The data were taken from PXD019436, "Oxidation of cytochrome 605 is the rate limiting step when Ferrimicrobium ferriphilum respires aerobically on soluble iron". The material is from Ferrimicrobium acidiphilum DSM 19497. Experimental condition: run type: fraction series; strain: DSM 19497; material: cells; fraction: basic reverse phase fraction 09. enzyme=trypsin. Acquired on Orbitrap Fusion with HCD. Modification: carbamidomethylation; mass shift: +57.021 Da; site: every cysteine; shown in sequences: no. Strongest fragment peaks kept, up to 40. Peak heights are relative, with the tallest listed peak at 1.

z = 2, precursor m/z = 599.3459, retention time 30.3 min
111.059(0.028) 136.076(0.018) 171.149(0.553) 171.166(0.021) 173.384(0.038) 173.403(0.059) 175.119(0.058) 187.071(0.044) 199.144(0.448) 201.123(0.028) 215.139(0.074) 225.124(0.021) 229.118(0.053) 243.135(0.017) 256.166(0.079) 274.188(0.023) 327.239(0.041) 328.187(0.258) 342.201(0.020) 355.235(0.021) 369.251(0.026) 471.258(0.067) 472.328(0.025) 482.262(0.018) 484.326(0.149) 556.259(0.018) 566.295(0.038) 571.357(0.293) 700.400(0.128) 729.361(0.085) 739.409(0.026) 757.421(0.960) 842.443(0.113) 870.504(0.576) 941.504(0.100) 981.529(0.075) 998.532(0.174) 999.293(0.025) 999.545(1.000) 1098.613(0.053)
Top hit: VVELGQ(+0.98)SPLVR
Estimated probability: 0.99
Mods: deamidation on Q6 | Calculated monoisotopic mass: 1196.6765 Da | Matched intensity: 83% | Bonds covered: 9 of 10 | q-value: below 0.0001 | Source protein: Outer membrane protein assembly factor BamB (FEAC_29150, A0A0D8FPZ5) | Taxon: Ferrimicrobium acidiphilum | Order not shown by the fragments: P8-L9
Annotation: 175.119 -> y_1+ | 274.188 -> y_2+ | 484.326 -> y_4+ | 571.357 -> y_5+ | 700.400 -> y_6+ | 757.421 -> y_7+ | 870.504 -> y_8+ | 999.545 -> y_9+ | 1098.613 -> y_10+ | 199.144 -> b_2+ | 328.187 -> b_3+ | 739.409 -> y_7-H2O+ | 981.529 -> y_9-H2O+ | 171.149 -> a_2+ | 187.071 -> int. GQ(+0.98) | 201.123 -> int. VE-CO | 215.139 -> int. EL-CO | 225.124 -> int. EL-H2O | 229.118 -> int. VE | 243.135 -> int. EL | 342.201 -> int. VEL